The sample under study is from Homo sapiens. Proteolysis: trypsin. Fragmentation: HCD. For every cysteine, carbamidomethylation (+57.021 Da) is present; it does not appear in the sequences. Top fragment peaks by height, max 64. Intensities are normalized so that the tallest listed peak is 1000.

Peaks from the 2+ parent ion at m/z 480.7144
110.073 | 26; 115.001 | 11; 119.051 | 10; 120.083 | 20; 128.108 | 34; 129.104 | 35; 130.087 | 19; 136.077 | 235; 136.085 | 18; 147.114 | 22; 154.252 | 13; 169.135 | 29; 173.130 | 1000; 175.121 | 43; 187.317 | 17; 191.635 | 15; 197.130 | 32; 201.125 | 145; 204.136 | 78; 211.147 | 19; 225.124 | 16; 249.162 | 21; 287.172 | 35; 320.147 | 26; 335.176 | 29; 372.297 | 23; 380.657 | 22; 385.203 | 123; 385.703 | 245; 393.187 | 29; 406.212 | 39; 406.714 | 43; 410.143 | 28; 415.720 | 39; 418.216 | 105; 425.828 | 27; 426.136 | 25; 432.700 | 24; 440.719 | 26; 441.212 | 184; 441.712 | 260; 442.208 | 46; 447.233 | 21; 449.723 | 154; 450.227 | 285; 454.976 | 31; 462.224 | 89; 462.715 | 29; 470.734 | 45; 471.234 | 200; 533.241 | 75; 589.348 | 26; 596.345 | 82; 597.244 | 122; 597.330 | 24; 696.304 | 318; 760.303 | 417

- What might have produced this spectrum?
  SIYDM(ox)MGK (confidence 90%); or SIYDMM(ox)GK (confidence 5%)
The doubt is over which residue is modified.

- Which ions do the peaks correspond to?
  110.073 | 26 ?; 115.001 | 11 ?; 119.051 | 10 ?; 120.083 | 20 ?; 128.108 | 34 ?; 129.104 | 35 y1-18; 130.087 | 19 y1-17; 136.077 | 235 immonium Y; 136.085 | 18 ?; 147.114 | 22 y1; 154.252 | 13 ?; 169.135 | 29 ?; 173.130 | 1000 a2; 175.121 | 43 ?; 187.317 | 17 ?; 191.635 | 15 ?; 197.130 | 32 ?; 201.125 | 145 b2; 204.136 | 78 y2; 211.147 | 19 ?; 225.124 | 16 ?; 249.162 | 21 ?; 287.172 | 35 ?; 320.147 | 26 ?; 335.176 | 29 y3; 372.297 | 23 ?; 380.657 | 22 y6^2; 385.203 | 123 ?; 385.703 | 245 ?; 393.187 | 29 ?; 406.212 | 39 ?; 406.714 | 43 ?; 410.143 | 28 ?; 415.720 | 39 ?; 418.216 | 105 y4-64; 425.828 | 27 ?; 426.136 | 25 internal-YDM(ox); 432.700 | 24 ?; 440.719 | 26 ?; 441.212 | 184 ?; 441.712 | 260 ?; 442.208 | 46 ?; 447.233 | 21 ?; 449.723 | 154 ?; 450.227 | 285 ?; 454.976 | 31 ?; 462.224 | 89 ?; 462.715 | 29 ?; 470.734 | 45 ?; 471.234 | 200 ?; 533.241 | 75 y5-64; 589.348 | 26 ?; 596.345 | 82 ?; 597.244 | 122 y5; 597.330 | 24 ?; 696.304 | 318 y6-64; 760.303 | 417 y6

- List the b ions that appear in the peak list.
  b2.

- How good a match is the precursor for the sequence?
  Referenced to the computed m/z of 480.7119, the error is +5.2 ppm.

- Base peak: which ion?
  m/z 173.130 represents a2, namely the first 2 residues (SI), charge 1+, minus CO.